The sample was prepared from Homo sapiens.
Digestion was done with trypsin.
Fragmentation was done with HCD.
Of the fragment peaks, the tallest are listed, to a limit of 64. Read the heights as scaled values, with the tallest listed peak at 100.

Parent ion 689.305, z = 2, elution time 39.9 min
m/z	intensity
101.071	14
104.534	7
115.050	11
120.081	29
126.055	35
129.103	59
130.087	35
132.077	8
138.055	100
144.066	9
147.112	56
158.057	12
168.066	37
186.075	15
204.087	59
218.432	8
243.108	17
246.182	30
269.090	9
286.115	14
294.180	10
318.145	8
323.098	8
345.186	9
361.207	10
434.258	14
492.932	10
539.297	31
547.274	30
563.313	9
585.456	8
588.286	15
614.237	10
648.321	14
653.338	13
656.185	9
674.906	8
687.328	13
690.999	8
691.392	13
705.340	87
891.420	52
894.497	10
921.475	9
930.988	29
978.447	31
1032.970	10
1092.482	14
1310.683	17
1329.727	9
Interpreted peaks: 705.340: y7 | 129.103: y1-H2O | 147.112: y1 | 891.420: y8 | 130.087: y1-NH3 | 978.447: y9 | 246.182: y2 | 547.274: y5 | 648.321: y6 | 101.071: Imm-Q | 1092.482: y10 | 286.115: b2 | 687.328: y7-H2O | 158.057: b1 | 361.207: y3 | 269.090: b2-NH3
Ranked matches: {"(carb)-NQNSWGTGEDVK": "99%"}
Modified residues: carbamylation on the N-terminus
Matched intensity: 44%
Bonds covered: 10 of 11
Source protein: Lamin-B1 (LMNB1, P20700)
Location: 517-528
Residues whose order the peaks leave open: G8-E9